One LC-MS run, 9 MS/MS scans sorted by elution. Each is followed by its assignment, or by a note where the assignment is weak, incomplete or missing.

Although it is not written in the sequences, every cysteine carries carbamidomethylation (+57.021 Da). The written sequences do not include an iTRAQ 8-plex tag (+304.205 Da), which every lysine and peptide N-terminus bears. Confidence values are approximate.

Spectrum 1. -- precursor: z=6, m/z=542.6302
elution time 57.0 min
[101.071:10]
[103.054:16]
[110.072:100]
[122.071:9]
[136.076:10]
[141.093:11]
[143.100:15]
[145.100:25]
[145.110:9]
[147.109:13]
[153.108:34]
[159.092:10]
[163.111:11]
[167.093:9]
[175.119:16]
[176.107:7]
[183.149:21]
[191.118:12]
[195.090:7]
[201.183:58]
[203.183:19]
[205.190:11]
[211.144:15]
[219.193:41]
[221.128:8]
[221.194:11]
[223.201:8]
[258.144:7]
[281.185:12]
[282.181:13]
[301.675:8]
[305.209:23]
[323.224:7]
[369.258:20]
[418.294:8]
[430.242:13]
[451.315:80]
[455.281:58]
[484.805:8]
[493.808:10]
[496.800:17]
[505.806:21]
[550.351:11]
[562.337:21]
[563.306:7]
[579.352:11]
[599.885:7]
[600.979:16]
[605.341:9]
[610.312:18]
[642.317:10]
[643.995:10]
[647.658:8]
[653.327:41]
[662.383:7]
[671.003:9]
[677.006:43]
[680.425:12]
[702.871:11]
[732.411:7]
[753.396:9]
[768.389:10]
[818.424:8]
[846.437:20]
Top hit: KGDTFSCMVGHEALPLAFTQK with an M+1 precursor (almost certain, 99%)
Theoretical neutral mass: 3248.7454 Da
Bonds covered: 11 of 20
Peak identities:
* 451.315 = y1
* 680.425 = y3
* 369.258 = b1++
* 455.281 = b3++
* 505.806 = b4++
* 702.871 = b7++
* 768.389 = b8++
* 846.437 = b10++
* 610.312 = b11+++
* 653.327 = b12+++
* 677.006 = b13+++
* 496.800 = b4-H2O++
* 183.149 = LP-CO internal
* 211.144 = LP internal
* 282.181 = ALP internal
* 101.071 = imm Q
* 110.072 = imm H
* 305.209 = whole tag

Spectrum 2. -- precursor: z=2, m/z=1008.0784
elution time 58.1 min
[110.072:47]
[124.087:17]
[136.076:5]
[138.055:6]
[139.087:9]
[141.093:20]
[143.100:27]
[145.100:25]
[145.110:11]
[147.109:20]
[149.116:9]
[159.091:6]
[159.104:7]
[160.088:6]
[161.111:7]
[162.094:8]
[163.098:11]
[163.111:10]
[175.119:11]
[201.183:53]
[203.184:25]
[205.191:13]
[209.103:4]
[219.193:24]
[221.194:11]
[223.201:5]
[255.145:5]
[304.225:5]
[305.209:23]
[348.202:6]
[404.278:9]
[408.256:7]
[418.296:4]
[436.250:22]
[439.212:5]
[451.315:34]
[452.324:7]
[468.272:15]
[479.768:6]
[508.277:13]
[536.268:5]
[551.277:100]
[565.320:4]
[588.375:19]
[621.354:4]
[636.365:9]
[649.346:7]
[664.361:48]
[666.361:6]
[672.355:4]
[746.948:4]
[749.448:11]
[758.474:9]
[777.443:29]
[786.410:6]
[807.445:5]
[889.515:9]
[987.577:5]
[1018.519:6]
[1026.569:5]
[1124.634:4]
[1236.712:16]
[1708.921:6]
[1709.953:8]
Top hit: MDLLPLHMGLHK with an M+2 precursor (almost certain, 99%)
Theoretical neutral mass: 2012.1525 Da
Bonds covered: 9 of 11
Peak identities:
* 451.315 = y1
* 588.375 = y2
* 758.474 = y4
* 889.515 = y5
* 1026.569 = y6
* 1236.712 = y8
* 436.250 = b1
* 551.277 = b2
* 664.361 = b3
* 777.443 = b4
* 987.577 = b6
* 1124.634 = b7
* 408.256 = a1
* 636.365 = a3
* 749.448 = a4
* 348.202 = PLH internal
* 439.212 = LHMG internal
* 649.346 = PLHMGL internal
* 110.072 = imm H
* 305.209 = whole tag

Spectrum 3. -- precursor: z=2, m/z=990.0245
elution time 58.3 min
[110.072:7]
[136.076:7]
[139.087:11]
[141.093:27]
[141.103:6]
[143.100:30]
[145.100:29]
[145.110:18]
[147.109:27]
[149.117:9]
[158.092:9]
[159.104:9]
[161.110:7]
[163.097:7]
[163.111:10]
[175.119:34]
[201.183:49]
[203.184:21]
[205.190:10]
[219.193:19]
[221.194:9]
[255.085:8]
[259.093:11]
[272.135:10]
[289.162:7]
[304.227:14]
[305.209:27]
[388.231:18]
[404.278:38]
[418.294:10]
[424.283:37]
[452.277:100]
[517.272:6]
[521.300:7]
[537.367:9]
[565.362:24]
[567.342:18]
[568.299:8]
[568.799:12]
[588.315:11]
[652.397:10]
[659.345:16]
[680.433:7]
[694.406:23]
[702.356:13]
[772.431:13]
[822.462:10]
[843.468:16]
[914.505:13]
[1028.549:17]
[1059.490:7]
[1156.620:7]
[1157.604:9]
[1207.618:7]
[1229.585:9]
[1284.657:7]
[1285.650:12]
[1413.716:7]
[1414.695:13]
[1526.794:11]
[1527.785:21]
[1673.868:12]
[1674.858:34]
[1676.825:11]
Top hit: FLEQQ[Deamidated]NAALAAEVNR (highly likely, 90%)
Theoretical neutral mass: 1978.0427 Da
Bonds covered: 14 of 14
Peak identities:
* 175.119 = y1
* 289.162 = y2
* 388.231 = y3
* 517.272 = y4
* 588.315 = y5
* 659.345 = y6
* 772.431 = y7
* 843.468 = y8
* 914.505 = y9
* 1028.549 = y10
* 1157.604 = y11
* 1285.650 = y12
* 1414.695 = y13
* 1527.785 = y14
* 452.277 = b1
* 565.362 = b2
* 694.406 = b3
* 822.462 = b4
* 1207.618 = b8
* 158.092 = y1-NH3
* 272.135 = y2-NH3
* 1673.868 = b13-NH3
* 424.283 = a1
* 537.367 = a2

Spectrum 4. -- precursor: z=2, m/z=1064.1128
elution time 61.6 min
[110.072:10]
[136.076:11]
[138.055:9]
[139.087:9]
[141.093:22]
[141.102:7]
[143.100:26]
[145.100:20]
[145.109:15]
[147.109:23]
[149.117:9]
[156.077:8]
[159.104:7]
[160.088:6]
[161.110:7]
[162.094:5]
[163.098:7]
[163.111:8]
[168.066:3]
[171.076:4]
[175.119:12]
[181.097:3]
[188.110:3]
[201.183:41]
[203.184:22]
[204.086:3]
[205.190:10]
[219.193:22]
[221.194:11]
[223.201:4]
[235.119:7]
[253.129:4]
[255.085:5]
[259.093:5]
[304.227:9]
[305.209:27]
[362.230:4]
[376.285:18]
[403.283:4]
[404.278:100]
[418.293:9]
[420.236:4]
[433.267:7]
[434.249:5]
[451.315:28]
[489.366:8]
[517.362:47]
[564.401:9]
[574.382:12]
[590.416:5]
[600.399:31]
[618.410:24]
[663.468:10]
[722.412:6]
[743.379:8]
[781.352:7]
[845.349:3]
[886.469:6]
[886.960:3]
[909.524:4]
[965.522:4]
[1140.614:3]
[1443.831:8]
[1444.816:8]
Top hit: VLTPPM[Oxidation]GTVMDVLK with an M+2 precursor (more likely than not, 70%) or VLTP[Oxidation]PMGTVMDVLK with an M+2 precursor (less likely, 10%) or VLTPP[Oxidation]MGTVMDVLK with an M+2 precursor (less likely, 10%) or VLTPPMGTVM[Oxidation]DVLK with an M+2 precursor (less likely, 10%)
The site of the modification is ambiguous.
Peak identities, assuming the first:
* 451.315 = y1
* 564.401 = y2
* 663.468 = y3
* 909.524 = y5
* 404.278 = b1
* 517.362 = b2
* 618.410 = b3
* 600.399 = b3-H2O
* 376.285 = a1
* 489.366 = a2
* 590.416 = a3
* 305.209 = whole tag

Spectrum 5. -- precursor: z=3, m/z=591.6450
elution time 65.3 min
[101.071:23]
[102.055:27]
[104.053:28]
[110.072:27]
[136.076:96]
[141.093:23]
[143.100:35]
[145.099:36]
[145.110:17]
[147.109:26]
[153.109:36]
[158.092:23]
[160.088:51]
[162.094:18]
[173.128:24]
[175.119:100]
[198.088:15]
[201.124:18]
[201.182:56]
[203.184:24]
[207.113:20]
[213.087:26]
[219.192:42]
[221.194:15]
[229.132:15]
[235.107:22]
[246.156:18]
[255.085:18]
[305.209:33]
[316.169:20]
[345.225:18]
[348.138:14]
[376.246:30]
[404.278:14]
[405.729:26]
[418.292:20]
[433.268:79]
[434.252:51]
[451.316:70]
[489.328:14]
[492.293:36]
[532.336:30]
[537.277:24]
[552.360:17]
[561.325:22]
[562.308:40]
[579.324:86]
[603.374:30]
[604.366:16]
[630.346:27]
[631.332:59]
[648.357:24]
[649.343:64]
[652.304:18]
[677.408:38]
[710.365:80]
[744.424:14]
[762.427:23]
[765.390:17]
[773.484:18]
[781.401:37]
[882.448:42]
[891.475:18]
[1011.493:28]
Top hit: QQ[Deamidated]SLETAMSFVAR (about even, 55%) or Q[Deamidated]QSLETAMSFVAR (about even, 45%)
The site of the modification is ambiguous.
Peak identities, assuming the first:
* 175.119 = y1
* 246.156 = y2
* 345.225 = y3
* 492.293 = y4
* 579.324 = y5
* 710.365 = y6
* 781.401 = y7
* 882.448 = y8
* 1011.493 = y9
* 433.268 = b1
* 562.308 = b2
* 649.343 = b3
* 762.427 = b4
* 891.475 = b5
* 158.092 = y1-NH3
* 229.132 = y2-NH3
* 631.332 = b3-H2O
* 744.424 = b4-H2O
* 173.128 = SL-CO internal
* 201.124 = SL internal
* 207.113 = SF-CO internal
* 235.107 = SF internal
* 101.071 = imm Q
* 102.055 = imm E
* 104.053 = imm M

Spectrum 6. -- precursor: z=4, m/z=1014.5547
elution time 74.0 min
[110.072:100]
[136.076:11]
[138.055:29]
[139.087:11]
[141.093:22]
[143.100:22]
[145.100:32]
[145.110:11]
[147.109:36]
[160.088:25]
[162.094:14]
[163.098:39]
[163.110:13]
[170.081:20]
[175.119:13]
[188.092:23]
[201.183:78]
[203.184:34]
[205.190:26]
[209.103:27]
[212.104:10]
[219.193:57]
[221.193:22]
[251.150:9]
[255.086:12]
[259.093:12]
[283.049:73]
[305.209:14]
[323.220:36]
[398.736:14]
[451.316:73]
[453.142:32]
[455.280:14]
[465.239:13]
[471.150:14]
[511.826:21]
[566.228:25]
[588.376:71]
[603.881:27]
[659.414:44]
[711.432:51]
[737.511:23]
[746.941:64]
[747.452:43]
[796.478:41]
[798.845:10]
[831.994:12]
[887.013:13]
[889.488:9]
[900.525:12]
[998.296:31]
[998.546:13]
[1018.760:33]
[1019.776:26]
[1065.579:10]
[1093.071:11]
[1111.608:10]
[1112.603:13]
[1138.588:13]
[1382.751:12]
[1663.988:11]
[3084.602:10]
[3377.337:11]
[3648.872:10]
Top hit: KVADALTNAVAHVDDM[Oxidation]PNALSALSDLHAHK with an M+2 precursor (highly likely, 95%)
Theoretical neutral mass: 4052.1881 Da
Bonds covered: 15 of 29
Peak identities:
* 451.316 = y1
* 588.376 = y2
* 659.414 = y3
* 796.478 = y4
* 398.736 = y4++
* 455.280 = y5++
* 1111.608 = y7
* 1382.751 = y10
* 889.488 = y14++
* 737.511 = b1
* 511.826 = b4++
* 603.881 = b6++
* 711.432 = b8++
* 746.941 = b9++
* 831.994 = b11++
* 900.525 = b12++
* 1138.588 = b16++
* 110.072 = imm H
* 305.209 = whole tag
* 1112.603 = y7 isotope

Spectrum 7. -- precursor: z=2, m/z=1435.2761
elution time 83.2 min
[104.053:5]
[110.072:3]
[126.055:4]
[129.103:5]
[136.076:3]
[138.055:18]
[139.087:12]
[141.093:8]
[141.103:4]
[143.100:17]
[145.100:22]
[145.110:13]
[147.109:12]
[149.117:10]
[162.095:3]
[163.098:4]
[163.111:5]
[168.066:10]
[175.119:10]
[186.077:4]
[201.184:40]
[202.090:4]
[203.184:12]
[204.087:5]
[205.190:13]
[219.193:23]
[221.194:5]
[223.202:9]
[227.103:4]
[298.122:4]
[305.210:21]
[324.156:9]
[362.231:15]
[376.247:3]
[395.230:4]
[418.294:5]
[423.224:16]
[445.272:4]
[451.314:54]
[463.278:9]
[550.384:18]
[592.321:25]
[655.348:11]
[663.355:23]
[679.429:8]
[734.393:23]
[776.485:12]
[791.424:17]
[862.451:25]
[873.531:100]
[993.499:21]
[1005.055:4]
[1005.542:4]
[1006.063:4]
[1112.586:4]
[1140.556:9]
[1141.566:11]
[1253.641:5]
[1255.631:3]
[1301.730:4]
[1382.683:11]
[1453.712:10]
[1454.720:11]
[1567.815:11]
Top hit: GTEAAGAMFLEAIPMSIPPEVK with an M+2 precursor (almost certain, 99%)
Theoretical neutral mass: 2866.5434 Da
Bonds covered: 18 of 21
Peak identities:
* 451.314 = y1
* 550.384 = y2
* 679.429 = y3
* 776.485 = y4
* 873.531 = y5
* 1301.730 = y9
* 362.231 = b1
* 463.278 = b2
* 592.321 = b3
* 663.355 = b4
* 734.393 = b5
* 791.424 = b6
* 862.451 = b7
* 993.499 = b8
* 1140.556 = b9
* 1253.641 = b10
* 1382.683 = b11
* 1453.712 = b12
* 445.272 = b2-H2O
* 227.103 = PE internal
* 324.156 = PPE internal
* 423.224 = PPEV internal
* 104.053 = imm M
* 305.210 = whole tag
* 1141.566 = b9 isotope
* 1454.720 = b12 isotope

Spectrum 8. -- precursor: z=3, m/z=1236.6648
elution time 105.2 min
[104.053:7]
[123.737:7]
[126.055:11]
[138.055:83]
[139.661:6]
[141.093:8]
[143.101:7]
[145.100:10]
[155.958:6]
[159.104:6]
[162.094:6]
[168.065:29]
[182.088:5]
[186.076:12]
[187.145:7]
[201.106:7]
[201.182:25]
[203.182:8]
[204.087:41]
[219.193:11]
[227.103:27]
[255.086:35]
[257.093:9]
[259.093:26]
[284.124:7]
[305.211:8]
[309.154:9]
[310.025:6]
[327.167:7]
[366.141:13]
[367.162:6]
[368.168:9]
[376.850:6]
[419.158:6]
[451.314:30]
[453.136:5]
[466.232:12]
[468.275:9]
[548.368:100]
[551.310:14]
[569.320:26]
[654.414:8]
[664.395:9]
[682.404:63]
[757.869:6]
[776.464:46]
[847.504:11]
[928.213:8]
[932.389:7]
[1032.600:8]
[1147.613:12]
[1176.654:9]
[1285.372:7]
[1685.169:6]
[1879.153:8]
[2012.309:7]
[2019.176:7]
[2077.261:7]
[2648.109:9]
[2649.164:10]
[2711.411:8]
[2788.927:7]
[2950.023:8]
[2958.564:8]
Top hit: YTLPPGVDPTQVSSSLSPEGTLTVEAPMPK with an M+1 precursor (highly likely, 90%)
Theoretical neutral mass: 3705.9637 Da
Bonds covered: 10 of 29
Peak identities:
* 451.314 = y1
* 548.368 = y2
* 776.464 = y4
* 847.504 = y5
* 1176.654 = y8
* 468.275 = b1
* 569.320 = b2
* 682.404 = b3
* 1032.600 = b7
* 1147.613 = b8
* 551.310 = b2-H2O
* 664.395 = b3-H2O
* 654.414 = a3
* 284.124 = PEG internal
* 309.154 = PTQ-H2O internal
* 327.167 = PTQ internal
* 104.053 = imm M
* 305.211 = whole tag

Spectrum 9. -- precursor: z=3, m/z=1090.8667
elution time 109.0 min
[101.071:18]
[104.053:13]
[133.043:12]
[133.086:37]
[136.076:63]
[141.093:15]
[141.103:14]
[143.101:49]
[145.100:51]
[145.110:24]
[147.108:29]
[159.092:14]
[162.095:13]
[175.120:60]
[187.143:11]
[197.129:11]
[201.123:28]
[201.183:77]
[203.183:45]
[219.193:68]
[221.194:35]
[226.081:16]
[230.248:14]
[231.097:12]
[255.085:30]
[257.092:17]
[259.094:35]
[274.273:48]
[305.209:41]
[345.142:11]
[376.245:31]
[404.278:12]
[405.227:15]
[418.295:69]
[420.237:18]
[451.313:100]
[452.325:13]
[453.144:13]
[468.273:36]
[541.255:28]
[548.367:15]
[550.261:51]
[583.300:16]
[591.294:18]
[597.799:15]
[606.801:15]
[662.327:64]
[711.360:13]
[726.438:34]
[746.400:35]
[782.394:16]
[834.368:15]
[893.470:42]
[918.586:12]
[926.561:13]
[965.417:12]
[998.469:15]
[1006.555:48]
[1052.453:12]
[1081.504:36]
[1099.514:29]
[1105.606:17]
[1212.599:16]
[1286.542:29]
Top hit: YDQATDTILTVTENIFSSMGDAGEMVR with an M+2 precursor (highly likely, 95%)
Theoretical neutral mass: 3267.5582 Da
Bonds covered: 15 of 26
Peak identities:
* 175.120 = y1
* 405.227 = y3
* 591.294 = y5
* 662.327 = y6
* 834.368 = y8
* 965.417 = y9
* 1052.453 = y10
* 1286.542 = y12
* 468.273 = b1
* 583.300 = b2
* 711.360 = b3
* 782.394 = b4
* 998.469 = b6
* 1099.514 = b7
* 1212.599 = b8
* 1081.504 = b7-H2O
* 101.071 = imm Q
* 104.053 = imm M
* 136.076 = imm Y
* 305.209 = whole tag

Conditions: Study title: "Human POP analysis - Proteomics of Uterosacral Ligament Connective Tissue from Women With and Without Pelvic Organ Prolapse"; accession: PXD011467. Source species: Homo sapiens. Recorded for this sample: material: uterosacral ligament connective tissue. The digestion used trypsin. Instrument for these spectra: Q Exactive.